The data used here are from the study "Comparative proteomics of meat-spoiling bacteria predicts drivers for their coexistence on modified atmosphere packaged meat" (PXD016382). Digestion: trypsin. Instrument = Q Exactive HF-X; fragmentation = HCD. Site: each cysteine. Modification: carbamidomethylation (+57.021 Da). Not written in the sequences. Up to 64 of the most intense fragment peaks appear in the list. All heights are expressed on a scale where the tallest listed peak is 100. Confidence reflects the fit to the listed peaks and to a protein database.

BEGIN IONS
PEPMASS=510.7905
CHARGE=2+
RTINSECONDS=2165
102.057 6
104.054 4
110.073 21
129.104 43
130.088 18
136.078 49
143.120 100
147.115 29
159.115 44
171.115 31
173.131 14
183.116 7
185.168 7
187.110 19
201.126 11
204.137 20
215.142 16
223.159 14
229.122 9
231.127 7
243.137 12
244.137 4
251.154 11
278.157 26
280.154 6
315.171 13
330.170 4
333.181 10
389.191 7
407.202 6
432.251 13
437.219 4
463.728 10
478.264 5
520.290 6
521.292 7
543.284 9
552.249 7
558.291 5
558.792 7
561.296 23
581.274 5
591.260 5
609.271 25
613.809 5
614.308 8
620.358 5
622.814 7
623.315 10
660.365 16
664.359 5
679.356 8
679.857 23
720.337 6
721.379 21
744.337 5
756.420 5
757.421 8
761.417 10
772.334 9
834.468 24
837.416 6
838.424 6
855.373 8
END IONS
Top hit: SVLGSVTTEK
Estimated confidence: 90%
Mods: none; Monoisotopic mass: 1019.5499 Da; Precursor error: +16.2 ppm; Precursor neutral mass: 1019.566 Da; Order not fixed by the main ion series: S1-V2, S5-E9
Peak identities:
159.115  a2+
129.104  y1-H2O+
147.115  y1+
834.468  y8+
721.379  y7+
187.110  b2+
130.088  y1-NH3+
102.057  immonium E
664.359  y6+
Probably co-isolated: HIGEDGYTVEVEGK (3+, m/z 511.59): y2+ 204.137, b2+ 251.154, y3+ 333.181, y4+ 432.251, b4+ 437.219, b5+ 552.249, y5+ 561.296, b6+ 609.271, y6+ 660.365, y7+ 761.417, b7+ 772.334